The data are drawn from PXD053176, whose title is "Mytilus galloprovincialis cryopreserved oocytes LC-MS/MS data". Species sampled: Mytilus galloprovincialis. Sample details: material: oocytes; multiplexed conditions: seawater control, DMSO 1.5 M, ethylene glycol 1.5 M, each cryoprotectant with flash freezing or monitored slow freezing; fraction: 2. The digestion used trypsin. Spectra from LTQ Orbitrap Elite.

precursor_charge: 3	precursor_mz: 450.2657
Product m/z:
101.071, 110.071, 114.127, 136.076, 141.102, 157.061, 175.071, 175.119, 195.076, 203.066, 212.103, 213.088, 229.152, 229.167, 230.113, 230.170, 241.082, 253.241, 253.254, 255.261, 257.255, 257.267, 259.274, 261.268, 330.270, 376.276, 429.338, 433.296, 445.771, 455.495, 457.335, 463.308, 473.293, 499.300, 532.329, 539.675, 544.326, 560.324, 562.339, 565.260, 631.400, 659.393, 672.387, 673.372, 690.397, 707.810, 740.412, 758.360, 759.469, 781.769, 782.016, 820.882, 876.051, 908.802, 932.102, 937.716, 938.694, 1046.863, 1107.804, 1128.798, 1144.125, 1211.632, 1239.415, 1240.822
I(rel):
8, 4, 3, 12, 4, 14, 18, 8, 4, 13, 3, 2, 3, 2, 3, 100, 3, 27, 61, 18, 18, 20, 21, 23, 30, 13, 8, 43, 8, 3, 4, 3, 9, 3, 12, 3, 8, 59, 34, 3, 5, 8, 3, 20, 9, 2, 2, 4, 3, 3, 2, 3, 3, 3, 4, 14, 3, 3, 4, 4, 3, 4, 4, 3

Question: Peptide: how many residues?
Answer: Number of residues: 8.

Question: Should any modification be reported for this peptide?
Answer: Yes, the peptide carries a TMT 6/10/11-plex tag on K3 and a TMT 6/10/11-plex tag on K8.

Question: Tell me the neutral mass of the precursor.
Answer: 1347.775 Da, the result of (m/z minus 1.00728) times 3.

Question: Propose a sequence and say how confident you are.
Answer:
1. SDK(+229.16)VQEGK(+229.16) [firm]

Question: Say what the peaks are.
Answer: 376.276 (y1), 433.296 (y2), 562.339 (y3), 690.397 (y4), 203.066 (b2), 560.324 (b3), 659.393 (b4), 544.326 (y3-H2O), 672.387 (y4-H2O), 673.372 (y4-NH3), 175.071 (a2), 532.329 (a3), 631.400 (a4), 101.071 (imm. Q), 230.170 (tag ion)

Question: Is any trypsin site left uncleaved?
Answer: 1 found, after K3.

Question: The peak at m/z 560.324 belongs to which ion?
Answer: At m/z 560.324: b3, corresponding to the first 3 residues (SDK), charge 1+.

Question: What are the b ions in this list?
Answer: b2, b3 and b4.

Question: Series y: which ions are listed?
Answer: y1, y2, y3 and y4.